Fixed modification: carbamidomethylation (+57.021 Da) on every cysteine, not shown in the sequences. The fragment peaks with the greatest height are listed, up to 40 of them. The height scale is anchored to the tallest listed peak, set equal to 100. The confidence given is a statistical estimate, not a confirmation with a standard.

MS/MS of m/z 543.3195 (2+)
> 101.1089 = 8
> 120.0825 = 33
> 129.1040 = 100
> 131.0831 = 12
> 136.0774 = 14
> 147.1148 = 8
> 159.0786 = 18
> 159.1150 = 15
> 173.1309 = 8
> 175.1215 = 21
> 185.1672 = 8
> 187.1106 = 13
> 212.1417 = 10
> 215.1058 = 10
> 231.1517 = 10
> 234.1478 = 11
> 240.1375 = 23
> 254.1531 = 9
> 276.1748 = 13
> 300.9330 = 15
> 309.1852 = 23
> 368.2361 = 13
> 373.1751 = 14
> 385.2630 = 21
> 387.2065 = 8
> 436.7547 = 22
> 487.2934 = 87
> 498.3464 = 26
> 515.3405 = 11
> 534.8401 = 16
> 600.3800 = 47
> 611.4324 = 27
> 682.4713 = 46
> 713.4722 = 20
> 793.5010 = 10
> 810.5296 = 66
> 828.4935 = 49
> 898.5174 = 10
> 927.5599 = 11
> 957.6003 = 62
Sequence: GTVDILPGVSK (confidence 99%)
Calculated mass: 1084.6128 Da | Precursor error: +10.7 ppm | Matched intensity: 42% | Backbone bonds with an ion: 7 of 10 | Observed mass: 1084.624 Da | Order not shown by the fragments: G1-T2, P7-V9
Fragment matches: 129.1040 -> y(1)-18 | 487.2934 -> y(5) | 828.4935 -> y(8) | 600.3800 -> y(6) | 240.1375 -> b(3)-18 | 159.0786 -> b(2) | 373.1751 -> b(4) | 131.0831 -> a(2) | 234.1478 -> y(2) | 927.5599 -> y(9) | 254.1531 -> internal PGV | 147.1148 -> y(1) | 101.1089 -> imm K
Probable second peptide in the scan: KFQAILPLR, 2+, precursor 543.35. Ions: 175.1215 -> y(1) | 276.1748 -> b(2) | 385.2630 -> y(3) | 498.3464 -> y(4) | 611.4324 -> y(5) | 682.4713 -> y(6) | 810.5296 -> y(7) | 957.6003 -> y(8)

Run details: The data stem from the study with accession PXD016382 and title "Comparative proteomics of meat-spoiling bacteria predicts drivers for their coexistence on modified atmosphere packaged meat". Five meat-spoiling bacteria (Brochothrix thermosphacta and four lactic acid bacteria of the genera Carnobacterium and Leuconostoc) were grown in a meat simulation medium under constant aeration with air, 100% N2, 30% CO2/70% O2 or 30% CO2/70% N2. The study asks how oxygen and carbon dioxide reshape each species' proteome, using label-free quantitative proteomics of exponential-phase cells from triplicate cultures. The sample: material: bacterial cells; medium: meat simulation medium; time: exponential growth phase. Enzyme: trypsin. The fragmentation method was HCD, and the measurements were made on Q Exactive HF-X.